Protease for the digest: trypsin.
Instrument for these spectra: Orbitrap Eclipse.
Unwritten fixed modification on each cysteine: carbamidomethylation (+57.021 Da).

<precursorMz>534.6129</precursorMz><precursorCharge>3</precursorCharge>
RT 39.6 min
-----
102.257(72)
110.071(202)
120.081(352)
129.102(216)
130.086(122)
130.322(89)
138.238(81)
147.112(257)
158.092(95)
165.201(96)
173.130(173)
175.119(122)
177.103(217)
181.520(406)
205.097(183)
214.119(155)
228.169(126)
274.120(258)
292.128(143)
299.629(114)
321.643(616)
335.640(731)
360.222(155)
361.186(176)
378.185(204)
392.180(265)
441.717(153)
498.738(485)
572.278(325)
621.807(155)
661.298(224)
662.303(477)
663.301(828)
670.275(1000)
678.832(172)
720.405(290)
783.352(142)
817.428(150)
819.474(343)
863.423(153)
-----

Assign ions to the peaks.
| m/z | ion |
|---|---|
| 147.112 | y1+ +K |
| 360.222 | y3+ +NV |
| 720.405 | y6+ +NFV |
| 819.474 | y7+ +V |
| 670.275 | b5+ |
| 335.640 | b5++ |
| 783.352 | b6+ +I |
| 392.180 | b6++ |
| 441.717 | b7++ +V |
| 498.738 | b8++ +N |
| 572.278 | b9++ +F |
| 621.807 | b10++ +V |
| 678.832 | b11++ +N |
| 129.102 | y1-H2O+ |
| 130.086 | y1-NH3+ |
| 228.169 | y2-H2O+ |
| 214.119 | int VN |
| 361.186 | int VNF |
| 110.071 | imm. H |
| 120.081 | imm. F |

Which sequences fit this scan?
TRCDHIVNFVNVK
ID confidence: 0.99

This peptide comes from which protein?
D-3-phosphoglycerate dehydrogenase (TGME49_239820, A0A125YMY9), residues 392 to 404.

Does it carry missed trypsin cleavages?
1 altogether: after R2.